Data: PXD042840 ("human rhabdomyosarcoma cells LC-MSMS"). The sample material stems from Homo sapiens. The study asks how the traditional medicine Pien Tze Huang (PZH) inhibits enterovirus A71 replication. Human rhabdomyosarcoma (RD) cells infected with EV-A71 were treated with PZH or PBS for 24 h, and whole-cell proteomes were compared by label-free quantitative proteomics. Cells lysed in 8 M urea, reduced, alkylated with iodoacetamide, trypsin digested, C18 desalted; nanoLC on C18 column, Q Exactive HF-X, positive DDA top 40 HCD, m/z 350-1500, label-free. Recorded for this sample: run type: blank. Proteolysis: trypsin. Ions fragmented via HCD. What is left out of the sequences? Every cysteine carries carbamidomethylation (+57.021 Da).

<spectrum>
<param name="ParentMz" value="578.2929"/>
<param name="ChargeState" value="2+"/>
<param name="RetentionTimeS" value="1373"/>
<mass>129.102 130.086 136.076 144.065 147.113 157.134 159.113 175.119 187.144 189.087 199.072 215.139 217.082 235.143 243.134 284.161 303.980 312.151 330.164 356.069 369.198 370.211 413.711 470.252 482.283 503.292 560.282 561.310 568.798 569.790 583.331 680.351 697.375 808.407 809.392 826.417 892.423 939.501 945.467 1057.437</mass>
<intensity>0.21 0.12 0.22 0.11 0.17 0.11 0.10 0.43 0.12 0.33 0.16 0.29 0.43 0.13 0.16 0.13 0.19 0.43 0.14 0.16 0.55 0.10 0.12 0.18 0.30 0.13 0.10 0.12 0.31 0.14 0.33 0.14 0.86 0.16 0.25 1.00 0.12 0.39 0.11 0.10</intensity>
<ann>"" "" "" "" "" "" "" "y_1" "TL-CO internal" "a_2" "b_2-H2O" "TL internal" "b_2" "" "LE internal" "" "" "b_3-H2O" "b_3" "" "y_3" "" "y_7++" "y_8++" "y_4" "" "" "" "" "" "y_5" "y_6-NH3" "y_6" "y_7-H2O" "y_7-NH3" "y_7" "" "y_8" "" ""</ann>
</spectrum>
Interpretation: DTLENTIGHR
Confidence: near certain, 99%
Modifications: none | Precursor error: +2.8 ppm | Matched intensity: 70% | Bonds covered: 7 of 9 | Protein match: Enoyl-CoA delta isomerase 1, mitochondrial (ECI1, P42126) | Position in protein: 191-200 | Measured neutral mass: 1154.571 Da | Order taken from the database: D1-T2, G8-H9